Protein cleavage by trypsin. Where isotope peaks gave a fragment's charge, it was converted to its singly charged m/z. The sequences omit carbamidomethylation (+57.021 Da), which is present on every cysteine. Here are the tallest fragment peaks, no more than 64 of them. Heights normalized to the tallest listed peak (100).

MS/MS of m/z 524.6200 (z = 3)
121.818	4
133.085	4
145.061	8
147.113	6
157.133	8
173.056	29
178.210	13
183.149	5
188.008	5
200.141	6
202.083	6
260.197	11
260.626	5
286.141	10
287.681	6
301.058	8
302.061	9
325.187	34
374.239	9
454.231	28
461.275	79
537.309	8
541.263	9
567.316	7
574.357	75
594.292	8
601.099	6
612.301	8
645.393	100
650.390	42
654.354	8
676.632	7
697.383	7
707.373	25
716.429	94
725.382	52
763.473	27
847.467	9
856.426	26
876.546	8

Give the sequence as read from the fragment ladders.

The precursor m/z of 524.6200 at charge 3+ translates to a neutral mass of 1570.838 Da.

With water plus a proton (19.018) as the starting point, the y ladder from the C-terminus reads:
y1 147.113: +128.095 = K
y2 260.197: +113.084 = L/I
y3 374.239: +114.042 = N
y4 461.275: +87.036 = S
y5 574.357: +113.082 = L/I
y6 645.393: +71.036 = A
y7 716.429: +71.036 = A
y8 847.467: +131.038 = M
What remains between the final y ion and the whole peptide (MH+)? 724.38 = a gap, not read here

b ladder from the N-terminus, baseline proton = 1.007:
b 325.187: +324.180 = a gap, not read here
b 567.316: +242.129 = a gap (could be E + L/I, or K + N, in either order)
b 654.354: +87.038 = S
b 725.382: +71.028 = A
b 856.426: +131.044 = M

Reading, N- to C-terminus: <gap 324.180><gap 242.129>SAMAALSNLK (unresolved stretches are given as masses). Leu and Ile weigh the same, so both are written L.

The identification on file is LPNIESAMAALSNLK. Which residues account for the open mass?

324.180: LPN, 324.180 by calculation
242.129: IE, 242.127 by calculation
Whole peptide: calculated 1570.839 Da, measured 1570.838.

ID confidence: high
Assignments: y1 (147.113) | a2 (183.149) | internal-SN (202.083) | y2 (260.197) | y5++ (287.681) | b3 (325.187) | y3 (374.239) | internal-PNIE (454.231) | y4 (461.275) | internal-PNIES (541.263) | b5 (567.316) | y5 (574.357) | internal-PNIESA (612.301) | y6 (645.393) | b6 (654.354) | a7 (697.383) | b7-H2O (707.373) | y7 (716.429) | b7 (725.382) | y8 (847.467) | b8 (856.426)